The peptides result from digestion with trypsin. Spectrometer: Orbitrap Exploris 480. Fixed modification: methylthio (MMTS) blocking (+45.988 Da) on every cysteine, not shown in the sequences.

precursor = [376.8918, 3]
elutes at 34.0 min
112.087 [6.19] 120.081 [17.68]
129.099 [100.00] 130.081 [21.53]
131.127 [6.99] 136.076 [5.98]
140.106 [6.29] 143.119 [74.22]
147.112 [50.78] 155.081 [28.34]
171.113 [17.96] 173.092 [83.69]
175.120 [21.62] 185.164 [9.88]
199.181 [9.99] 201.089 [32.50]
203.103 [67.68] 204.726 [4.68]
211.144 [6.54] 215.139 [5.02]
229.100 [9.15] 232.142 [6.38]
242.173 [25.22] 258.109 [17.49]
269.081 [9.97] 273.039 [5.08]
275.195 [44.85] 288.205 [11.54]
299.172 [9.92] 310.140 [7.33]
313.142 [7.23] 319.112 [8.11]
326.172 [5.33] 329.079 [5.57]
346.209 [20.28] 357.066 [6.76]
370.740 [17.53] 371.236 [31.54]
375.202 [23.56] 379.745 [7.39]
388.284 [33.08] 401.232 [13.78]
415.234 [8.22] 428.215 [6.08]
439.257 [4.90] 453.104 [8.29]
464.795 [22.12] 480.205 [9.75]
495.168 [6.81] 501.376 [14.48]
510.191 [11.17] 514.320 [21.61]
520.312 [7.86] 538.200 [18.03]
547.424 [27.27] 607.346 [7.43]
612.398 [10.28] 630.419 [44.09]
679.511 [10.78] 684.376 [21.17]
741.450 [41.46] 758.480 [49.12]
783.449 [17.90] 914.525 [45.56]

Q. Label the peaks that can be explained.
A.
147.112	y1 +K
388.284	y3 +LK
501.376	y4 +I
630.419	y5 +E
758.480	y6 +Q
379.745	y6++
464.795	y8++ +GL
201.089	b2 +AE
258.109	b3 +G
612.398	y5-H2O
741.450	y6-NH3
370.740	y6-H2O++
371.236	y6-NH3++
520.312	y9-H2O++
173.092	a2
299.172	internal-GLQ
428.215	internal-EGLQ

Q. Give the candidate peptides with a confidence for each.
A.
#1 AEGLQEILKK (confidence 99%)

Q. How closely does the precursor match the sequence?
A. Calc. m/z 376.8923, error -1.3 ppm.